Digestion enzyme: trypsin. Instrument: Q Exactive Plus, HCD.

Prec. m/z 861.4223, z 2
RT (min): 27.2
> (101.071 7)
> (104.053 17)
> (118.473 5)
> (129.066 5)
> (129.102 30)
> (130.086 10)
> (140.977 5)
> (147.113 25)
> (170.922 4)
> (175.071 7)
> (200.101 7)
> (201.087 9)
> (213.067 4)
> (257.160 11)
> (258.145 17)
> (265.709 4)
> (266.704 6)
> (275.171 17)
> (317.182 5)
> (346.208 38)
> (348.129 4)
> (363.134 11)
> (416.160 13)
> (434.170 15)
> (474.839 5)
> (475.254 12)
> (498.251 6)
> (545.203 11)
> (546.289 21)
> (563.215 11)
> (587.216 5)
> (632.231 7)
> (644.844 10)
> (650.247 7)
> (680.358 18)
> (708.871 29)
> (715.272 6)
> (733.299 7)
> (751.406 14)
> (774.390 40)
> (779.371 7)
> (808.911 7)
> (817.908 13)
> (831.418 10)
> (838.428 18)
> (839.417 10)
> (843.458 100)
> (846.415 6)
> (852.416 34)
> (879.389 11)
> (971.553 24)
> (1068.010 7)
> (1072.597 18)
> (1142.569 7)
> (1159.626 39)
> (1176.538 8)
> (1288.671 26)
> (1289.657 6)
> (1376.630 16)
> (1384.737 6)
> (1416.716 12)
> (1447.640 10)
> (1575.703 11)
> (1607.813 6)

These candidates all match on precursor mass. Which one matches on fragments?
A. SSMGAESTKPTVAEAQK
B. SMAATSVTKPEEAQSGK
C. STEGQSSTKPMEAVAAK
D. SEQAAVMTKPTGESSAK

The answer is A, SSMGAESTKPTVAEAQK. Totals of matched b and y ions: 23 for A, 3 for B, 3 for C and 3 for D.

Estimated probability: 0.99
Assignments: 147.113 y_1, 275.171 y_2, 346.208 y_3, 475.254 y_4, 546.289 y_5, 843.458 y_8, 971.553 y_9, 1072.597 y_10, 1159.626 y_11, 1288.671 y_12, 644.844 y_12^2, 680.358 y_13^2, 1416.716 y_14, 708.871 y_14^2, 774.390 y_15^2, 817.908 y_16^2, 175.071 b_2, 363.134 b_4, 434.170 b_5, 563.215 b_6, 650.247 b_7, 879.389 b_9, 1376.630 b_14, 129.102 y_1-H2O, 130.086 y_1-NH3, 257.160 y_2-H2O, 258.145 y_2-NH3, 808.911 y_16-H2O^2, 416.160 b_5-H2O, 545.203 b_6-H2O, 632.231 b_7-H2O, 779.371 b_16-H2O^2, 852.416 prec-H2O^2, 129.066 internal GA, 200.101 internal AQ, 201.087 internal AE, 317.182 internal STK, 101.071 Imm-Q, 104.053 Imm-M